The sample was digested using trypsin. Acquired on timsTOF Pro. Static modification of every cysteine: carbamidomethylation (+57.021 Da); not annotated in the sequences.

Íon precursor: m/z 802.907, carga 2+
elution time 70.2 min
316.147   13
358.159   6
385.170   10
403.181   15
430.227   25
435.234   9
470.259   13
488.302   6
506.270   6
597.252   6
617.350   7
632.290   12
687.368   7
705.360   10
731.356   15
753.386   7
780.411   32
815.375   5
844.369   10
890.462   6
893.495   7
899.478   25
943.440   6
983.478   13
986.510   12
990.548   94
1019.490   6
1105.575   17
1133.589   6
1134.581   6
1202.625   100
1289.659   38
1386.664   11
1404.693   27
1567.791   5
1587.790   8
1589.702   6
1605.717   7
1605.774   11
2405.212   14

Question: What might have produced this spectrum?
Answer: SLDSPDPIYEEVIK
Assignment confidence: 0.99

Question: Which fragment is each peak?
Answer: 488.302 is y(4), 617.350 is y(5) +E, 780.411 is y(6) +Y, 893.495 is y(7) +I, 990.548 is y(8) +P, 1105.575 is y(9) +D, 1202.625 is y(10) +P, 1289.659 is y(11) +S, 1404.693 is y(12) +D, 316.147 is b(3) +SLD, 403.181 is b(4) +S, 1386.664 is y(12)-H2O, 385.170 is b(4)-H2O, 597.252 is b(6)-H2O, 358.159 is internal-EEV, 632.290 is internal-PIYEE, 731.356 is internal-PIYEEV

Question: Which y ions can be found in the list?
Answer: y4, y5, y6, y7, y8, y9, y10, y11 and y12.

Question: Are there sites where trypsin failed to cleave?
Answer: None were missed.

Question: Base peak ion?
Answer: m/z 1202.625 is due to y(10), that is, the last 10 residues (PDPIYEEVIK), charge 1+.

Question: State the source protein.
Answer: CUB domain-containing protein (zgc:66455, A0A8C1NNG7, Cyprinus carpio), residues 165 to 178 (not unique: other genes encoding it, 2).